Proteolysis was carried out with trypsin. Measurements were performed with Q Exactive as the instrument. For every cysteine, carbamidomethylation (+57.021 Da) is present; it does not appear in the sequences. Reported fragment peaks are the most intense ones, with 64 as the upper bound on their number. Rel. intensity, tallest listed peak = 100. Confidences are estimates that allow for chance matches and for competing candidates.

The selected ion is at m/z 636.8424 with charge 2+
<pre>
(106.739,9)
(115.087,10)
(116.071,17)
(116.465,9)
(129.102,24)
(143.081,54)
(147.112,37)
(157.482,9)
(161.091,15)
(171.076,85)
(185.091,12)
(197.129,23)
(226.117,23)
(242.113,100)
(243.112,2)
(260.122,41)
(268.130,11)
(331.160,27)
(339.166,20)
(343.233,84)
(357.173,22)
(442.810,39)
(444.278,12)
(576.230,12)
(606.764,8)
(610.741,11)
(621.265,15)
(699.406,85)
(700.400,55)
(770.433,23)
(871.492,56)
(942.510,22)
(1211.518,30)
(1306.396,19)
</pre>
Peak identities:
m/z 147.112: y1+
m/z 343.233: y3+
m/z 444.278: y4+
m/z 699.406: y7+
m/z 770.433: y8+
m/z 871.492: y9+
m/z 942.510: y10+
m/z 260.122: b3+
m/z 331.160: b4+
m/z 129.102: y1-H2O+
m/z 171.076: b2-H2O+
m/z 242.113: b3-H2O+
m/z 161.091: a2+
m/z 115.087: int AA-CO
m/z 143.081: int AA
m/z 185.091: int PS
m/z 197.129: int PV
m/z 357.173: int TAPS
Proposed sequence: STAAATAPSATPVK
ID confidence: high, 99%
Formula: C54H93N15O20; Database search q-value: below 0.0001; Precursor neutral mass: 1271.670 Da; Order not fixed by the main ion series: S1-A3, P8-A10, P12-V13